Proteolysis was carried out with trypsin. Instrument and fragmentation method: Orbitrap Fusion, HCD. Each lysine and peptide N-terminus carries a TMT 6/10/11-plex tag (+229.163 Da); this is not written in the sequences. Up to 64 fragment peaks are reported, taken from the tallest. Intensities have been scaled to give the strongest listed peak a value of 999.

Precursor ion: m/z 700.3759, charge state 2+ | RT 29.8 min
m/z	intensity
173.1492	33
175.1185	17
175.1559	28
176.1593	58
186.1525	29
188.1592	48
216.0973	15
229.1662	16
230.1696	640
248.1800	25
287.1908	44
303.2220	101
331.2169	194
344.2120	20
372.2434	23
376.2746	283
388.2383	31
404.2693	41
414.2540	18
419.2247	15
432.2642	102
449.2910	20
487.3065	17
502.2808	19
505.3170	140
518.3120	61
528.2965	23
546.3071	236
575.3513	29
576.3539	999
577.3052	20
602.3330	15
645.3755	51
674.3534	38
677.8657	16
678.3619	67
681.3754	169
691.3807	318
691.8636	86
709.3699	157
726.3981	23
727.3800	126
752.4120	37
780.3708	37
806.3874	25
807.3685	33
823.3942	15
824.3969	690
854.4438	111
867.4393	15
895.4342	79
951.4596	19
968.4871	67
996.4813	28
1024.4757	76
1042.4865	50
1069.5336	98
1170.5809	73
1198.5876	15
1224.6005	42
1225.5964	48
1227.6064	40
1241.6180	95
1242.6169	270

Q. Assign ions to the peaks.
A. y1 (376.27), y2 (505.32), y3 (576.35), y4 (691.38), y5 (854.44), y6 (968.49), y7 (1069.53), b1 (331.22), b2 (432.26), b3 (546.31), b4 (709.37), b5 (824.40), b6 (895.43), b7 (1024.48), y2-H2O (487.31), y4-NH3 (674.35), y6-NH3 (951.46), b2-H2O (414.25), b3-H2O (528.30), b5-H2O (806.39), b5-NH3 (807.37), a1 (303.22), a2 (404.27), a3 (518.31), a4 (681.38), a6 (867.44), a7 (996.48), parent-NH3^2 (691.86), TN internal (216.10), tag ion (230.17)

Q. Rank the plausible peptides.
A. TTNYDAEK
Estimated probability: 99%